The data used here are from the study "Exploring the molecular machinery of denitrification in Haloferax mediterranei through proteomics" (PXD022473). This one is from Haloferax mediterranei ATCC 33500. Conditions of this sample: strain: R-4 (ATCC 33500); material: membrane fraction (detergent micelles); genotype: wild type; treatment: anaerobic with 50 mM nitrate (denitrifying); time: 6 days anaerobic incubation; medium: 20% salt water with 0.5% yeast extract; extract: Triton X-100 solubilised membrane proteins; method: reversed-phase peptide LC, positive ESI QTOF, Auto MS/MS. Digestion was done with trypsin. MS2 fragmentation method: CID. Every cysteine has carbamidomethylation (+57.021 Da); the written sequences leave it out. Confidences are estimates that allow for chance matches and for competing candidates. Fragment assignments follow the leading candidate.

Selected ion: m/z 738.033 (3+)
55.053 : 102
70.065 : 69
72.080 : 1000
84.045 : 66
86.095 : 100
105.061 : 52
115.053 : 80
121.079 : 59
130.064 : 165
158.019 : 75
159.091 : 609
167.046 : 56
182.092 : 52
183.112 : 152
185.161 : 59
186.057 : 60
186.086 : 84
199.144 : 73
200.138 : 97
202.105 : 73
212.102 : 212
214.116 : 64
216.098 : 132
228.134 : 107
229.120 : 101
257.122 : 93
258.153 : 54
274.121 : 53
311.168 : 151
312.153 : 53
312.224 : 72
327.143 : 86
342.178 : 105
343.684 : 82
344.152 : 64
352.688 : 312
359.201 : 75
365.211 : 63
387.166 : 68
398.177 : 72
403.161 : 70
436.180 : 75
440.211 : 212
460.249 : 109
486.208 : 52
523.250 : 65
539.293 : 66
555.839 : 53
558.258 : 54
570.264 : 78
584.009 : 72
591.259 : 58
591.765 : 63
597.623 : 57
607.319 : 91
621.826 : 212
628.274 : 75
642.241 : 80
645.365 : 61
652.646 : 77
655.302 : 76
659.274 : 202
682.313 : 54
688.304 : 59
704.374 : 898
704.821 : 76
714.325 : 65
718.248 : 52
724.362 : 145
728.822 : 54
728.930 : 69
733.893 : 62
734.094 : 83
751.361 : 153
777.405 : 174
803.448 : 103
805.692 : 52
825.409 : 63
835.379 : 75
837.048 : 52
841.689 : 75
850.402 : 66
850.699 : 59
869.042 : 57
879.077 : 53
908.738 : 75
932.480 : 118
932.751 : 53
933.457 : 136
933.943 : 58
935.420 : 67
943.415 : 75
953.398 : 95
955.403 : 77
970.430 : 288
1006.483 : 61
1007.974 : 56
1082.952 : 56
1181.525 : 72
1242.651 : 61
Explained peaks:
359.201 y3+
460.249 y4+
607.319 y5+
704.374 y6+
352.688 y6++
803.448 y7+
932.480 y8+
1242.651 y11+
621.826 y11++
777.405 y14++
186.086 b2+
257.122 b3+
344.152 b4+
659.274 b6+
970.430 b9+
1181.525 b11+
342.178 y3-NH3+
343.684 y6-H2O++
642.241 b6-NH3+
953.398 b9-NH3+
212.102 PN internal
214.116 NV internal
229.120 VE internal
311.168 VPN internal
312.153 PDV internal
403.161 SWE internal
440.211 PNVE internal
523.250 PDVPN internal
70.065 P immonium
72.080 V immonium
84.045 E-H2O immonium
159.091 W immonium
Possible identities: {"NAASWEPDVPNVEVPFTPSR": "90%"}
Modifications: none
Formula: C99H146N26O32
Calculated monoisotopic mass: 2211.0596 Da
Intensity explained: 54%
Bond coverage: 12 of 19
Source protein: Aconitate hydratase (acnA, I3R1X8)
Protein positions: 66-85
Organism: Haloferax mediterranei
Observed mass: 2211.077 Da